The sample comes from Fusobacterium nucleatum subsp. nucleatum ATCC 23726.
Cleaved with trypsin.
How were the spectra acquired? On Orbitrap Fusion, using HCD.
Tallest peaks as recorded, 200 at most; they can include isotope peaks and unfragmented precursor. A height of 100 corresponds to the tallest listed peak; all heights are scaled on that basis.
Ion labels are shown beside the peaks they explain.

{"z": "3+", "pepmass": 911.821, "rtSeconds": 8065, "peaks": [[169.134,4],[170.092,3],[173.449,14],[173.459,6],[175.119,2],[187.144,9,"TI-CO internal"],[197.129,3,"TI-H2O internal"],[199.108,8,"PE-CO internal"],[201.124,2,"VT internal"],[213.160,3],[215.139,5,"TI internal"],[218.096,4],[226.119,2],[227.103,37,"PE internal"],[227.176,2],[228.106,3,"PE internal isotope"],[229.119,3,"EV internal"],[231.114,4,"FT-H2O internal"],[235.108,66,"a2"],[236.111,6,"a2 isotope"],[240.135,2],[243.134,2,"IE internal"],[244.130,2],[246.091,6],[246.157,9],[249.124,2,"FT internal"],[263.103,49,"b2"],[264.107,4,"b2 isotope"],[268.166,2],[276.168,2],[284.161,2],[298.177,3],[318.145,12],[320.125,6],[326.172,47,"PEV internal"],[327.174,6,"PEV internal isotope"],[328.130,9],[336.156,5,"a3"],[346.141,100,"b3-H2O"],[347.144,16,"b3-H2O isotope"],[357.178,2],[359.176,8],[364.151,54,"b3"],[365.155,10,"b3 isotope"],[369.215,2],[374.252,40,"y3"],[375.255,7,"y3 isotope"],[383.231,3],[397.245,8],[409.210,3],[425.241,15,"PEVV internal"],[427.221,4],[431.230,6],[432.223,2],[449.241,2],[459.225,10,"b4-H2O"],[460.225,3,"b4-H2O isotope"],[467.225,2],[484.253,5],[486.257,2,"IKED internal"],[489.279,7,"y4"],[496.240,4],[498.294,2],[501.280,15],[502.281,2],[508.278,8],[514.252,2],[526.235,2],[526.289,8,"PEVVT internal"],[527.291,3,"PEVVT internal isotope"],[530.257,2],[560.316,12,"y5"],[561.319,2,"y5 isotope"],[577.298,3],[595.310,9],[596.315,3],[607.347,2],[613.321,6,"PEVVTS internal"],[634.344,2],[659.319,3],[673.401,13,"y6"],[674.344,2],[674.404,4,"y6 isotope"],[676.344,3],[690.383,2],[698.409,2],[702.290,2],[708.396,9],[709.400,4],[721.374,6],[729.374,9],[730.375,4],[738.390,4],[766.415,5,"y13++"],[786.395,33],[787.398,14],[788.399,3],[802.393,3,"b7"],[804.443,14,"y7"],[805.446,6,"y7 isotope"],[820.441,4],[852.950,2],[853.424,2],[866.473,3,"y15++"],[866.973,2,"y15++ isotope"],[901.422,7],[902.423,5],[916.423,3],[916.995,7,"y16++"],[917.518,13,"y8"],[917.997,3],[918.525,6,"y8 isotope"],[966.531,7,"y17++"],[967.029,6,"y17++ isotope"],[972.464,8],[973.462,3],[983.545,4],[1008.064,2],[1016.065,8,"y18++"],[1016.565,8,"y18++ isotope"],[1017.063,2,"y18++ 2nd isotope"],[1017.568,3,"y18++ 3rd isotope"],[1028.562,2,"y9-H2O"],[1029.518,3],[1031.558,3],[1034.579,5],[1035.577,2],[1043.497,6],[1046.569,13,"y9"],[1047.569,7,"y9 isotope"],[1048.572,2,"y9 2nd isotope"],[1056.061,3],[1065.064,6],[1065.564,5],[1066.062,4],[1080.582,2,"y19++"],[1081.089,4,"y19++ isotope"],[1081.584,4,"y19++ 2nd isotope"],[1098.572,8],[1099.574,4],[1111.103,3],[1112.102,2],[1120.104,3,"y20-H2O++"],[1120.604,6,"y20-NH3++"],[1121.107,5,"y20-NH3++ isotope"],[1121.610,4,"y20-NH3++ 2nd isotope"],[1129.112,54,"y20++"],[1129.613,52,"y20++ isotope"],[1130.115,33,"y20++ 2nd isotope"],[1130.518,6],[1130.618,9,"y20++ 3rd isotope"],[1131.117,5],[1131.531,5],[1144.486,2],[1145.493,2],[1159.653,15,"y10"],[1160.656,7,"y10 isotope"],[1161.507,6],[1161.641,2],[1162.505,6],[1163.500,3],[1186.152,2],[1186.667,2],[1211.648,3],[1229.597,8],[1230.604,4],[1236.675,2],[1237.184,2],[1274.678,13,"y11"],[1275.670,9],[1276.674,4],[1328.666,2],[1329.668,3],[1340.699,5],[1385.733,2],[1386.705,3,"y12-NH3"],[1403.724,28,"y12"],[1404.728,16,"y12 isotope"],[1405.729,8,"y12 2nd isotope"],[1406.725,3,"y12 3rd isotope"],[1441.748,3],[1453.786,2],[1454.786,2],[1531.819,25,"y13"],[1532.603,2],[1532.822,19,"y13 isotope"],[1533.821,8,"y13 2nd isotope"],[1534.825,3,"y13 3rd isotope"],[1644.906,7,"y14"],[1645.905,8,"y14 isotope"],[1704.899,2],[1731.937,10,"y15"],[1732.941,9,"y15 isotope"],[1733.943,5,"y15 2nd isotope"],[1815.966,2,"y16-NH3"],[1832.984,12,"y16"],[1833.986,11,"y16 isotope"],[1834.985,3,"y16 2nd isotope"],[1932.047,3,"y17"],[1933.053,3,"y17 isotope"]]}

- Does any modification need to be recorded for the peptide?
  No.

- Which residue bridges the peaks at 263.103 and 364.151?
  Observed 101.048, residue mass 101.048, matched to threonine (T).

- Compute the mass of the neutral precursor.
  M = (m/z − 1.00728) × 3 = 2732.441 Da.

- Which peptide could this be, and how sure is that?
  DFTIPEVVTSIKEDIELMLADARK (0.99)

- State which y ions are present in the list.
  y3, y4, y5, y6, y7, y8, y9, y10, y11, y12, y13, y14, y15, y16, y17, y18, y19 and y20.